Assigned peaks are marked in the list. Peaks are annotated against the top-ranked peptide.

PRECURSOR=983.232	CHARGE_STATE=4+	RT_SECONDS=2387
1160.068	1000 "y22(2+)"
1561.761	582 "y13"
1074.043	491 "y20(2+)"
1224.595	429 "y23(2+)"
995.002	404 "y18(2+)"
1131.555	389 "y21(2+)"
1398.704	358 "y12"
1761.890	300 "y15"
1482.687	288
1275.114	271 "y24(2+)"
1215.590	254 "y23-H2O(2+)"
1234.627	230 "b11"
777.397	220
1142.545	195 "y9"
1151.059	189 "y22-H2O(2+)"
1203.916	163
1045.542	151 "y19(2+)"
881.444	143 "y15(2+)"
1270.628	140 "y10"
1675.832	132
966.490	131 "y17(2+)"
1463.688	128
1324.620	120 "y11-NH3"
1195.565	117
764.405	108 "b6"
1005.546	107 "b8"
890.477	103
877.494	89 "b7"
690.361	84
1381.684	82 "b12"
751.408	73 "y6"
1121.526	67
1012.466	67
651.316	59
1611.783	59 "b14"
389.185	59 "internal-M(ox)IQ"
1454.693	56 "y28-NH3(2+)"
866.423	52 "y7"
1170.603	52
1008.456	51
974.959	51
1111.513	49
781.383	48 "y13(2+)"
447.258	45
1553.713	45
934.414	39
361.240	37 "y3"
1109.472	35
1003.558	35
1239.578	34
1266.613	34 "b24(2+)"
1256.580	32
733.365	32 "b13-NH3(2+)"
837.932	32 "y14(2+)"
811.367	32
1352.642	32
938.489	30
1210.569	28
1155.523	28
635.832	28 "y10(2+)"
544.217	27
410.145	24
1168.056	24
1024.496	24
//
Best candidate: IIKDFM(ox)IQGGDFTEGN(deam)GTGGISIYGAKFEDENFTLK (prob. 98%)
PTMs: oxidation on M6 and deamidation on N16 | Molecular formula: C176H265N41O59S | Calculated mass: 3928.8717 Da | Bond coverage: 21 of 35 | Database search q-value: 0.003 | Neutral mass: 3928.899 Da | Residues the ladder does not order: I1-M6, G9-D11, G20-I21, G25-A26, F28-E29, E31-F33, T34-K36

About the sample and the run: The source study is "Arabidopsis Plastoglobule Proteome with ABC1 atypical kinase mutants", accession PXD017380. The specimen is from Arabidopsis thaliana. Recorded for this sample: strain: Col-0; time: 2.5 weeks growth; medium: soil, 16 hour photoperiod. Cleavage enzyme: trypsin. Instrument for these spectra: Q Exactive.